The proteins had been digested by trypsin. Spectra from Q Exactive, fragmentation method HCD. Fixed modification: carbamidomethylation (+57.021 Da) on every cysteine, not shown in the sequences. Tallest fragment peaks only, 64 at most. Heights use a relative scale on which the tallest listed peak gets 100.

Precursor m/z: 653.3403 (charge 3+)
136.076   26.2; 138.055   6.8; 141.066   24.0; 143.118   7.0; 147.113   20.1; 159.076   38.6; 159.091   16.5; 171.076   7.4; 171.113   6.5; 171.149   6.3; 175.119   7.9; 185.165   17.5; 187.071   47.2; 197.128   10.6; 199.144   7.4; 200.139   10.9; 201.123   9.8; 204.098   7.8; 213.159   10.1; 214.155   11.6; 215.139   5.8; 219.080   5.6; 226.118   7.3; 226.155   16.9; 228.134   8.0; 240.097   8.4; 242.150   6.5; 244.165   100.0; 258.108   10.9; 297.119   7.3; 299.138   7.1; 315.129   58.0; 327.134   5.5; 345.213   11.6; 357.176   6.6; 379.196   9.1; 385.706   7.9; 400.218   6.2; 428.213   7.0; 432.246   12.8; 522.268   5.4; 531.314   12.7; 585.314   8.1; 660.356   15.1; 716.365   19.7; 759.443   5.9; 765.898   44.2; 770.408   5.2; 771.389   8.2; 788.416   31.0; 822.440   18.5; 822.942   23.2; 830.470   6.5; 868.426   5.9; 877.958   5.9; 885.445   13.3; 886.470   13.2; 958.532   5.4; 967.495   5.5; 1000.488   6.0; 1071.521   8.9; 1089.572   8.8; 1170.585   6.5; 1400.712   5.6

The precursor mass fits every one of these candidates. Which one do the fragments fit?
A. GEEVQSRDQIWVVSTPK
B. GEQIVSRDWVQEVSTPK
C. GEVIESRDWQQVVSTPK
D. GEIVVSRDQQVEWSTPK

Choice B (GEQIVSRDWVQEVSTPK). Tally of matched b and y ions: 7 for A, 18 for B, 8 for C and 7 for D.

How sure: 0.99
What each peak is: 147.113: y1 | 244.165: y2 | 345.213: y3 | 432.246: y4 | 531.314: y5 | 660.356: y6 | 788.416: y7 | 716.365: y12++ | 765.898: y13++ | 822.440: y14++ | 886.470: y15++ | 187.071: b2 | 315.129: b3 | 428.213: b4 | 770.408: b7 | 885.445: b8 | 1071.521: b9 | 1170.585: b10 | 226.155: y2-H2O | 771.389: y7-NH3 | 877.958: y15-NH3++ | 297.119: b3-H2O | 159.076: a2 | 400.218: a4 | 185.165: internal IV-CO | 200.139: internal VQ-CO | 213.159: internal IV | 214.155: internal QI-CO | 228.134: internal VQ | 240.097: internal EQ-H2O | 242.150: internal QI | 258.108: internal EQ | 357.176: internal VQE | 159.091: immonium W | 822.942: y14++ M+1